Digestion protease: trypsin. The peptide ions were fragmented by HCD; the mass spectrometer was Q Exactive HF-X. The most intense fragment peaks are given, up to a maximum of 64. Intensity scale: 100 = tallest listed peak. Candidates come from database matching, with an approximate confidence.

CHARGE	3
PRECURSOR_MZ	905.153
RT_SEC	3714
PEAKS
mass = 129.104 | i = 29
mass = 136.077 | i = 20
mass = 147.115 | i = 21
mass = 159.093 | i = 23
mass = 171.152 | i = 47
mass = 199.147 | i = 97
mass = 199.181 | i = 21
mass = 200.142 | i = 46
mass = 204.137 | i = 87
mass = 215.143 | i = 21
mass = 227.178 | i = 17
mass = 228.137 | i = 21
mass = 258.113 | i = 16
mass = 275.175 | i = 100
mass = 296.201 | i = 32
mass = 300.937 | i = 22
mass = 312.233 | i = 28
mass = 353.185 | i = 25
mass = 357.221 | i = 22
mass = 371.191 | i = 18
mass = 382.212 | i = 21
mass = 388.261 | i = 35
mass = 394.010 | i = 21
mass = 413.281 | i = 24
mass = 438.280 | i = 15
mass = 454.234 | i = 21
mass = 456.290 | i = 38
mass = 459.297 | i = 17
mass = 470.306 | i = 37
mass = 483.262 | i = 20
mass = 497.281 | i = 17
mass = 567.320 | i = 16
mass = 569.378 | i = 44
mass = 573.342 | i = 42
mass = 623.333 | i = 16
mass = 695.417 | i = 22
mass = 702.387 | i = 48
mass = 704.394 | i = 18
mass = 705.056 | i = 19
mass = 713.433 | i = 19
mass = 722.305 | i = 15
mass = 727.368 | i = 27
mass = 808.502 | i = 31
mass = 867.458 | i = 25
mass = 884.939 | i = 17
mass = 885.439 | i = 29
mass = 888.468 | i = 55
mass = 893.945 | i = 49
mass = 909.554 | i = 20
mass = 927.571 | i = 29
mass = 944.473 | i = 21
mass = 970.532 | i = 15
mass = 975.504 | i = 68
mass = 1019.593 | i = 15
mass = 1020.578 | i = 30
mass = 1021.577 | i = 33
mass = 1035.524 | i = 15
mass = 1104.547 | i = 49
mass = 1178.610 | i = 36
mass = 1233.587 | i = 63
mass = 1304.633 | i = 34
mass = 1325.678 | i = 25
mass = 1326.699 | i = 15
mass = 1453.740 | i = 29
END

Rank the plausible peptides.
VVITGVGSITPLGNTAEESWENALAGK
Conf.: near certain
Close rivals: none found

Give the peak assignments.
147.12 is y1; 204.14 is y2; 275.18 is y3; 388.26 is y4; 459.30 is y5; 573.34 is y6; 702.39 is y7; 888.47 is y8; 975.50 is y9; 1104.55 is y10; 1233.59 is y11; 1304.63 is y12; 893.95 is y17^2+; 944.47 is y18^2+; 199.15 is b2; 312.23 is b3; 413.28 is b4; 470.31 is b5; 569.38 is b6; 713.43 is b8; 927.57 is b10; 129.10 is y1-H2O; 884.94 is y17-H2O^2+; 885.44 is y17-NH3^2+; 1035.52 is y20-H2O^2+; 695.42 is b8-H2O; 808.50 is b9-H2O; 909.55 is b10-H2O; 171.15 is a2; 215.14 is internal-IT; 357.22 is internal-VGSI; 382.21 is internal-PLGN; 483.26 is internal-PLGNT; 159.09 is immonium W
Probably mixed in: NISLIKDDAYEPDFNLYSIIEDK [z=3] - 228.14 is b2; 704.39 is y6; 867.46 is y7; 970.53 is b9; 1453.74 is y12